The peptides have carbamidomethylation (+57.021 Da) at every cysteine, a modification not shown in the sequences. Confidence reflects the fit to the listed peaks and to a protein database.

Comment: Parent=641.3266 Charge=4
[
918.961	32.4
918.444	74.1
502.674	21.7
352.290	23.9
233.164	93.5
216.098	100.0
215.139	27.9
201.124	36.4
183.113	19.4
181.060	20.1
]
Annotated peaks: 201.12: y2-NH3; 216.10: b2; 918.44: y16²⁺
Sequence: SQEVAVIFAQDTDHKAQYEALAK - possible, 60%

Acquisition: The sample is from Caenorhabditis elegans. Conditions of this sample: material: whole animals, neuronal proteins labelled by TurboID; genotype: pan-neuronal pkc-1(A160E) gain of function; pan-neuronal TurboID; time: young adult; extract: streptavidin-enriched proteins, total peptides. Digested with trypsin. The mass spectrometer used was Q Exactive HF, with HCD as the fragmentation method.